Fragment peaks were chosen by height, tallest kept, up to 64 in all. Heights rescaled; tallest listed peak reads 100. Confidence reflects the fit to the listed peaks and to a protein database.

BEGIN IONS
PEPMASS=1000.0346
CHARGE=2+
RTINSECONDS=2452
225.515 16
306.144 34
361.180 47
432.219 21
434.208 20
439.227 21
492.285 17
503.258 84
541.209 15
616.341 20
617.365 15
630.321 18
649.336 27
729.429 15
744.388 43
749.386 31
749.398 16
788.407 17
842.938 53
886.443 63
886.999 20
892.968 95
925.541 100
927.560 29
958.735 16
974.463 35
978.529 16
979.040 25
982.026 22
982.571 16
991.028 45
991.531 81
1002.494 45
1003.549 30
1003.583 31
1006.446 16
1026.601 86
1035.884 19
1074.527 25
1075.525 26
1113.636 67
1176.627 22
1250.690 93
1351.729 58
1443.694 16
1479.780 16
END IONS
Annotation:
306.144: TGF internal
361.180: y3
432.219: y4
503.258: y5
616.341: y6
630.321: b6-18
729.429: y7
749.386: b7
886.443: b8
892.968: y17^2
925.541: y9
991.028: precursor-18^2
991.531: precursor-17^2
1026.601: y10
1074.527: b10
1075.525: b10 isotope
1113.636: y11
1250.690: y12
1351.729: y13
1479.780: y14
Top candidate: TITGFQTHSTPVLLAAGER (confidence 99%)
Calculated monoisotopic mass: 1998.0534 Da
Cleavages seen: 12 of 18
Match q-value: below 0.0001
Neutral mass: 1998.055 Da

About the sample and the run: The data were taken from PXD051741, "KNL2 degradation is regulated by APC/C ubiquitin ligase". Sample from Arabidopsis thaliana. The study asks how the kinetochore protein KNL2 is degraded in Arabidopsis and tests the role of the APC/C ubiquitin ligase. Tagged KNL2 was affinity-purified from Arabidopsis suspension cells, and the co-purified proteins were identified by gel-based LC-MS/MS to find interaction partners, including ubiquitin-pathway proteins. Recorded for this sample: extract: IgG bead affinity purification, in-gel tryptic digest. The protein sample was treated with trypsin for digestion. The mass spectrometer used for acquisition was maXis.